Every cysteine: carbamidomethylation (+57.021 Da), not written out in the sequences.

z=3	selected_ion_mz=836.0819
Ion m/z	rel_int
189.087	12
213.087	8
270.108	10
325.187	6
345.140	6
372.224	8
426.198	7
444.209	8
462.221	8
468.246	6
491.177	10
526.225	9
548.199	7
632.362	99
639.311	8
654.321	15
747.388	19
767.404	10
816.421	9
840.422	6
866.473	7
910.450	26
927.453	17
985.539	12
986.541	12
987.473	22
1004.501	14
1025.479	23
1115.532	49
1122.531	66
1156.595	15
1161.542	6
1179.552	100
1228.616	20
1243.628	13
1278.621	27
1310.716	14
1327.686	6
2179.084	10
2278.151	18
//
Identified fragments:
m/z 632.362: y6
m/z 747.388: y7
m/z 910.450: y8
m/z 1025.479: y9
m/z 1122.531: y10
m/z 1179.552: y11
m/z 1278.621: y12
m/z 189.087: b2
m/z 462.221: b5
m/z 987.473: b10
m/z 1115.532: b11
m/z 1228.616: b12
m/z 1327.686: b13
m/z 1161.542: y11-H2O
m/z 345.140: b4-H2O
m/z 444.209: b5-H2O
m/z 213.087: internal PD
m/z 270.108: internal GPD
m/z 491.177: internal PDYD
m/z 526.225: internal PANDQ
m/z 639.311: internal PANDQL
Top hit: TSSSVKPANDQLVGPDYDPSTSIK
Reliability: probable
Mods: none; Error: +0.2 ppm; Matched intensity: 72%; Bonds covered: 11 of 23; Protein: Urea amidolyase (DUR1,2, P32528); Organism: Saccharomyces cerevisiae; Neutral mass: 2505.224 Da; Termini: one end was not made by the enzyme; Residues the ladder does not order: T1-S2, S3-V5, K6-D10, P19-K24

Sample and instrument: Sample: Saccharomyces cerevisiae. Peptides were produced with trypsin as the protease. The measurements were made on Orbitrap Fusion Lumos. Peaks come from MaxQuant's processed lists, in which most multiply charged fragments are given as 1+.